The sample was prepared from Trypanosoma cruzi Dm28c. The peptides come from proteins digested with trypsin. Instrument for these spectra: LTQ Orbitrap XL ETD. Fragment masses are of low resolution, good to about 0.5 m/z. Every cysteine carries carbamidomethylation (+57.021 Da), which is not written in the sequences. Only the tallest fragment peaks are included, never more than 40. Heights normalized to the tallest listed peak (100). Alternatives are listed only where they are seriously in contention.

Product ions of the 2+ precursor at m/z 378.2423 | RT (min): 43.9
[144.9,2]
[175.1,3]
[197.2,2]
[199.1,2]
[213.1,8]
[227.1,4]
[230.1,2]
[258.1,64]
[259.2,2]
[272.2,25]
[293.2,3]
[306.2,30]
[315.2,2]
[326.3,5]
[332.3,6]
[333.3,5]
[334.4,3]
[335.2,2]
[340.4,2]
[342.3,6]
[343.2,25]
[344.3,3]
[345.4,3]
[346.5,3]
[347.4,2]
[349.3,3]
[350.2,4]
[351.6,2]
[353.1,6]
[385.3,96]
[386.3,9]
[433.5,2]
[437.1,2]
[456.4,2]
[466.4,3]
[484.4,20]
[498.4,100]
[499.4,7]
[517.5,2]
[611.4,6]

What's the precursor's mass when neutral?
A neutral mass of 754.470 Da follows from (m/z − 1.00728) × 2.

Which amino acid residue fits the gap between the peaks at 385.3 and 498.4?
The step is 113.1; leucine or isoleucine (L/I) has residue mass 113.1 and matches it.

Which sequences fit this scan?
SGLLLPR
Conf.: 0.99

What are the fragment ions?
498.4	y4
385.3	y3
258.1	b3
306.2	y5^2
272.2	y2
343.2	a4
484.4	b5
386.3	y3 M+1
499.4	y4 M+1
611.4	y5
466.4	b5-18
175.1	y1
456.4	a5

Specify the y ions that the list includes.
y1, y2, y3, y4 and y5.